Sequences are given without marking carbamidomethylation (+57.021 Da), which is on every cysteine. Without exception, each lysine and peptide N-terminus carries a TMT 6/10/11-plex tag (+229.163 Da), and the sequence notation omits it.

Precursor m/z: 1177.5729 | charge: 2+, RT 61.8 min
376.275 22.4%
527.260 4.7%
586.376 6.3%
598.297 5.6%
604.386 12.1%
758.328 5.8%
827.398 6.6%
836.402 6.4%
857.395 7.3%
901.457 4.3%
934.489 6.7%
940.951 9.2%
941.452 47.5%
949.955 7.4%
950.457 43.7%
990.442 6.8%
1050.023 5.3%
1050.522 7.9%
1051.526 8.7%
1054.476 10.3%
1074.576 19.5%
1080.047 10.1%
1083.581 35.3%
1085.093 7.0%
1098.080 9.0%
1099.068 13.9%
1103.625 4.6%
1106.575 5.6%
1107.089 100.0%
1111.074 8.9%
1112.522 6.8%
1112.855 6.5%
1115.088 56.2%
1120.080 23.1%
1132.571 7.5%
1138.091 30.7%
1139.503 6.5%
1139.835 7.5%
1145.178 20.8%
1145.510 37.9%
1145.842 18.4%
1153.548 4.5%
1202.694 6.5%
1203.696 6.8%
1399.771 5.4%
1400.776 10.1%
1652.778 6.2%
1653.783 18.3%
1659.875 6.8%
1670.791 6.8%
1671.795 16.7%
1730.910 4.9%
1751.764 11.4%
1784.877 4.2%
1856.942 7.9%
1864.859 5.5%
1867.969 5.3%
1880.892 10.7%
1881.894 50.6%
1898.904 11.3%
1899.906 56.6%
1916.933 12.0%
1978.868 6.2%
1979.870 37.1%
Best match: CHACVGGT[Phospho]VVREDIDK
How sure: fairly high, 90%
Not ruled out: none in contention
Formula: C89[13C]8H163N26[15N]2O33PS2
Explained intensity: 14%
Bond coverage: 8 of 15
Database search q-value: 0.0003
Taxon: Plasmodium falciparum
Order not shown by the fragments: C1-H2, G6-T8, V10-D13, I14-D15
Matched peaks: {"376.275": "y1+", "604.386": "y3+", "1880.892": "b15-H3PO4+", "1054.476": "b8-H3PO4+", "940.951": "b15-H3PO4++", "857.395": "b5+", "1203.696": "y8+ isotope", "1202.694": "y8+", "586.376": "y3-H2O+", "1978.868": "b15+", "1652.778": "b13-H3PO4+", "758.328": "b4+", "598.297": "b3+", "1399.771": "y11-H3PO4+", "527.260": "b2+", "1103.625": "y7+", "1153.548": "b9-H3PO4+"}

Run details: Derived from Plasmodium falciparum 3D7. Saponin-lysed schizont pellets, urea lysis, LysC/trypsin digestion, TMT10plex labelling and pooling, SMOAC (TiO2 then Fe-NTA) phosphopeptide enrichment, basic reversed-phase fractionation; Orbitrap Eclipse with HCD MS2 or SPS-MS3 acquisition. The protease used was trypsin. Acquisition details: instrument Orbitrap Eclipse, fragmentation CID.